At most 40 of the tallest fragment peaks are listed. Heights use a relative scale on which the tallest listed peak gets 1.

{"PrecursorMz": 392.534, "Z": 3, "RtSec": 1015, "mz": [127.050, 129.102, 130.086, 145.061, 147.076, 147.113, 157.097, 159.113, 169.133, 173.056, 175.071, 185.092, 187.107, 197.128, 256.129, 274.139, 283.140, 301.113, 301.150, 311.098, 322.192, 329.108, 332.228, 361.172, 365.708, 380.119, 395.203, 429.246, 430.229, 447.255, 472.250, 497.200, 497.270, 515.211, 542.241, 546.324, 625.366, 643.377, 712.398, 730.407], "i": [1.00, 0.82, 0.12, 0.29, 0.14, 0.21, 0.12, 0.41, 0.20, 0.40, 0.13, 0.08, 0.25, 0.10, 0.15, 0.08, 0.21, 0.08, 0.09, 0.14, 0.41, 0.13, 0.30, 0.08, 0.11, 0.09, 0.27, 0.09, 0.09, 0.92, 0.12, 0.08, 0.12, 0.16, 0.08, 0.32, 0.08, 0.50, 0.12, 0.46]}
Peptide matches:
#1 GDSSVSPVN[Deamidated]GKK 99%
Modifications: deamidation on N9; Chemical formula: C48H82N14O20; Theoretical neutral mass: 1174.5830 Da; Cleavages seen: 7 of 11; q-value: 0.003; Measured neutral mass: 1174.580 Da; Residues the ladder does not order: G1-D2, S3-V5, G10-K11
Ions assigned: y4 447.255; y1-H2O 129.102; y6 643.377; y7 730.407; internal-SV-CO 159.113; y6^2 322.192; b2 173.056; y5 546.324; y3 332.228; a2 145.061; internal-SV 187.107; y1 147.113; internal-PV-CO 169.133; b6-H2O 515.211; internal-SSV-H2O 256.129; internal-SS-CO 147.076; internal-SS 175.071; b4-H2O 329.108; y7-H2O 712.398; y1-NH3 130.086; internal-PVN[Deamidated]GK 497.270; internal-SP-CO 157.097; y7^2 365.708; internal-PV 197.128; y4-NH3 430.229; internal-N[Deamidated]GK 301.150; y4-H2O 429.246; internal-SP 185.092; internal-SSVS 361.172; internal-SSV 274.139

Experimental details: Sample: Marchantia polymorpha. Proteolysis: trypsin. The fragmentation method was HCD, and the measurements were made on Orbitrap Exploris 480.